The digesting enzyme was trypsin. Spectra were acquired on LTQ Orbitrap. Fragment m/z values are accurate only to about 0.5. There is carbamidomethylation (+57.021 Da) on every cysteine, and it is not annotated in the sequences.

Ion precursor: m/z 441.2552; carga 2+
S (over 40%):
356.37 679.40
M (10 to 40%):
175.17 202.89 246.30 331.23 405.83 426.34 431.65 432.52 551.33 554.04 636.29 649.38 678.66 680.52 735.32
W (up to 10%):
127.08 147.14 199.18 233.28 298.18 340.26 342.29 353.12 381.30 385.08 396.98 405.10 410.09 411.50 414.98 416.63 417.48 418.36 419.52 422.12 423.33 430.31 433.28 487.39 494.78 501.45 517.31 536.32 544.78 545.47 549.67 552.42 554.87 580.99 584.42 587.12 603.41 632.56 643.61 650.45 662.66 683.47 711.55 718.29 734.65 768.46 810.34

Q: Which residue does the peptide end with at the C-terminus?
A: The residue is lysine (K).

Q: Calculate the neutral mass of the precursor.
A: Computed: 880.496 Da. Method: (m/z − 1.00728) × 2.

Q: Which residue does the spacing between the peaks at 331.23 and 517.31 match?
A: Between the peaks lies a gap of 186.08, matching tryptophan (W), for which the residue mass is 186.08.

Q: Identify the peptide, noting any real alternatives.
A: AMQWLVK(+6), probability 90%

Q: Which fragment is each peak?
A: a2+ at 175.17, b2+ at 202.89, b3+ at 331.23, y6++ at 405.83, precursor-H2O++ at 432.52, b4+ at 517.31, y4+ at 551.33, y4+ M+1 at 552.42, y5+ at 679.40, y5+ M+1 at 680.52, y6+ at 810.34

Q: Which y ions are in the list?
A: y4, y5 and y6.

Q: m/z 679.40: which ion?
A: What appears at m/z 679.40 is y5+, namely the last 5 residues (QWLVK), charge 1+.

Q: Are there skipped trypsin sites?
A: Zero missed sites.

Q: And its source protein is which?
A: Metacaspase-1 (MCA1, Q08601), residues 199 to 205.